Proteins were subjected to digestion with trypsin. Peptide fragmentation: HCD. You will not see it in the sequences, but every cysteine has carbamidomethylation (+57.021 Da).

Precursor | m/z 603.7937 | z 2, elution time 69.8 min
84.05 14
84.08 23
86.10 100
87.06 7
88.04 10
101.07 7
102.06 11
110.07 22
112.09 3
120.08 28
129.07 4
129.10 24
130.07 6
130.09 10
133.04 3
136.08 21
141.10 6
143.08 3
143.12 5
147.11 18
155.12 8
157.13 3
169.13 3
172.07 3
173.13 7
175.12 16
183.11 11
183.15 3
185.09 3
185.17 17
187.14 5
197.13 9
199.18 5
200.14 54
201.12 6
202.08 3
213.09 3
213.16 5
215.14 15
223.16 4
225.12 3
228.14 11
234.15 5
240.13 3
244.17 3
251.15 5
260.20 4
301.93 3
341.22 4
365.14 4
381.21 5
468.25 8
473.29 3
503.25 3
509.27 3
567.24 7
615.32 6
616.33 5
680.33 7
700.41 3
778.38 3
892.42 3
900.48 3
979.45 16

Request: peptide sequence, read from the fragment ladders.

Precursor neutral mass is 1205.573 Da (m/z 603.7937, charge state 2+).

y series, read from the C-terminus, starting from water plus a proton (19.018):
y1 147.11: +128.09 = K
y2 234.15: +87.04 = S
y3 381.21: +147.06 = F
y4 468.25: +87.04 = S
y5 615.32: +147.07 = F
y6 778.38: +163.06 = Y
y7 892.42: +114.04 = N
y8 979.45: +87.03 = S
The last y ion falls 227.13 short of MH+, which corresponds to possibly A + R, or L/I + N, or Q + V

What the steps support is <227.13>SNYFSFSK; they leave the rest open.

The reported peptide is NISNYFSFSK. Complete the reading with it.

NI accounts for the 227.13 gap (calc. 227.127).
The whole peptide comes to 1205.572 Da, against 1205.573 measured.

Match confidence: 99%
Assignments:
- 147.11: y1
- 234.15: y2
- 381.21: y3
- 468.25: y4
- 615.32: y5
- 778.38: y6
- 892.42: y7
- 979.45: y8
- 228.14: b2
- 129.10: y1-H2O
- 130.09: y1-NH3
- 87.06: a1
- 200.14: a2
- 173.13: internal IS-CO
- 183.11: internal IS-H2O
- 201.12: internal IS
- 202.08: internal SN
- 84.08: imm(K-NH3)
- 86.10: imm(L/I)
- 120.08: imm(F)
- 136.08: imm(Y)